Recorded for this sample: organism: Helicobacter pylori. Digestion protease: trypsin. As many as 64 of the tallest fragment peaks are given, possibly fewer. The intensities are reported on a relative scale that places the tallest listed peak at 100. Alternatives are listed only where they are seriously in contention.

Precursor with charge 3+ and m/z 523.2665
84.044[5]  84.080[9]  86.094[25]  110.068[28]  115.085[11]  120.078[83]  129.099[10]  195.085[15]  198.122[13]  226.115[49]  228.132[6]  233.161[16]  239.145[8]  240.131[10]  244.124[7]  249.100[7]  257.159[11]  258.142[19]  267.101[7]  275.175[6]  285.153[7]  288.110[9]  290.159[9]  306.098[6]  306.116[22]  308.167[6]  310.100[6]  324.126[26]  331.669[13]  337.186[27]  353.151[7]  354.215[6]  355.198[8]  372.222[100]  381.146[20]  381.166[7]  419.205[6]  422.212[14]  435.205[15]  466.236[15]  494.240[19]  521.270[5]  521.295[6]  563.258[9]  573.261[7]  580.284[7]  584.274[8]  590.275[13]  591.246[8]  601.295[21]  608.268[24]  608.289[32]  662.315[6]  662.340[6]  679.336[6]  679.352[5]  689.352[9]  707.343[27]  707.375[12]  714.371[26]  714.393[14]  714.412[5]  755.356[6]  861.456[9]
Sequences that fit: {"GEHGLNVFINDPQK": "99%"}
Elemental formula: C69H106N20O22; Monoisotopic mass: 1566.7791 Da; Bond coverage: 9 of 13; Precursor neutral mass: 1566.778 Da; Order not shown by the fragments: G1-H3, N10-D11, Q13-K14
Labelled peaks: Imm-E-H2O (84.044), Imm-K-NH3 (84.080), Imm-L/I (86.094), Imm-F (120.078), internal LN (228.132), y2-H2O (257.159), y2-NH3 (258.142), y2 (275.175), internal GLN (285.153), b3-H2O (306.116), b3 (324.126), y3-H2O (354.215), y3-NH3 (355.198), y3 (372.222), b4 (381.146), b8-NH3(2+) (419.205), internal HGLN (422.212), a5 (466.236), b5 (494.240), a6 (580.284), y5-NH3 (584.274), b6-H2O (590.275), b6-NH3 (591.246), y5 (601.295), b6 (608.289), a7 (679.352), b7 (707.343), y6 (714.371), y7 (861.456)